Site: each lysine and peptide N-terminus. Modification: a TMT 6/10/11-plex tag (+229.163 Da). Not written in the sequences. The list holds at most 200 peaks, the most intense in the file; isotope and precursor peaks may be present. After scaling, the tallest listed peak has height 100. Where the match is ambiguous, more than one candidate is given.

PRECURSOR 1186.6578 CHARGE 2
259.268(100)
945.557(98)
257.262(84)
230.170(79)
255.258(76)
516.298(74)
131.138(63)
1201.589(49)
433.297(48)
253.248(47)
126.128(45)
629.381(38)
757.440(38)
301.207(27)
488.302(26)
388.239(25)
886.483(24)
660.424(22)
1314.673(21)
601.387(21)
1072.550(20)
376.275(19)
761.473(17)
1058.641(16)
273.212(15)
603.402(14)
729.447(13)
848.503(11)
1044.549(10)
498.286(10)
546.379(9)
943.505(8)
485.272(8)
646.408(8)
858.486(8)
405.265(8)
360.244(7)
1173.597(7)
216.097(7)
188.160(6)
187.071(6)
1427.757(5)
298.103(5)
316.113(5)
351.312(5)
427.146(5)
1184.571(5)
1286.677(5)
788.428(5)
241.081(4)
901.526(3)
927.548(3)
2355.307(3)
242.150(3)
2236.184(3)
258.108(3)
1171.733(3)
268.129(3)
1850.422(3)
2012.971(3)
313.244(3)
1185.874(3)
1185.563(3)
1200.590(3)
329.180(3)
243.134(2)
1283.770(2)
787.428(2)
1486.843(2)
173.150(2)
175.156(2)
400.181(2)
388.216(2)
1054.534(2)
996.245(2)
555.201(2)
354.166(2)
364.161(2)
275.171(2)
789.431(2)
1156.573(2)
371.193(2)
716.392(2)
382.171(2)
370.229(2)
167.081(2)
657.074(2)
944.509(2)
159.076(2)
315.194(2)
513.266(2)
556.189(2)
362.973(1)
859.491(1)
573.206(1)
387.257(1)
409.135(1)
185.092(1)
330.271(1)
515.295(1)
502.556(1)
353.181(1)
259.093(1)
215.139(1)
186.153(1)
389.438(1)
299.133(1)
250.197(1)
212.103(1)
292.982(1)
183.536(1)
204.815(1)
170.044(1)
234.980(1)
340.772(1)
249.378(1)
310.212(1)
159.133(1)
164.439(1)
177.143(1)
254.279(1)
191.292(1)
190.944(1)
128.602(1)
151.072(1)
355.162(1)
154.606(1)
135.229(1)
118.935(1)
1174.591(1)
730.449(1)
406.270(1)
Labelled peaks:
376.275 → y1+
433.297 → y2+
546.379 → y3+
603.402 → y4+
660.424 → y5+
761.473 → y6+
848.503 → y7+
945.557 → y8+
1058.641 → y9+
1171.733 → y10+
1486.843 → y13+
301.207 → b1+
388.239 → b2+
516.298 → b3+
629.381 → b4+
757.440 → b5+
886.483 → b6+
943.505 → b7+
1072.550 → b8+
1201.589 → b9+
1314.673 → b10+
1427.757 → b11+
927.548 → y8-H2O+
370.229 → b2-H2O+
498.286 → b3-H2O+
1054.534 → b8-H2O+
1184.571 → b9-NH3+
273.212 → a1+
360.244 → a2+
488.302 → a3+
601.387 → a4+
729.447 → a5+
858.486 → a6+
1044.549 → a8+
1173.597 → a9+
1286.677 → a10+
159.076 → int(TG)
167.081 → int(PS-H2O)
185.092 → int(PS)
187.071 → int(EG)
215.139 → int(EI-CO)
216.097 → int(SQ)
241.081 → int(EE-H2O)
242.150 → int(QL)
243.134 → int(EI)
258.108 → int(QE)
259.093 → int(EE)
298.103 → int(EGE-H2O)
316.113 → int(EGE)
329.180 → int(SQL)
353.181 → int(LQE-H2O)
371.193 → int(LQE)
400.181 → int(PSTGG)
513.266 → int(PSTGGI)
230.170 → cleaved tag
126.128 → reporter
131.138 → reporter
730.449 → a5+ isotope
859.491 → a6+ isotope
944.509 → b7+ isotope
1174.591 → a9+ isotope
Putative IDs:
#1 ASQLQEGEEILPSTGGIGK (almost certain)
Mods: only the fixed ones; Mass error: +0.4 ppm; Explained intensity: 68%; Bond coverage: 18 of 18; Precursor neutral mass: 2371.301 Da; Residues whose order the peaks leave open: none

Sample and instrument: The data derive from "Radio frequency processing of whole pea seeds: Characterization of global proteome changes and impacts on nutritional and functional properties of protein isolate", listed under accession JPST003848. The sample originates from Lathyrus oleraceus subsp. oleraceus. For digestion, trypsin was used. The spectra were recorded on Q Exactive.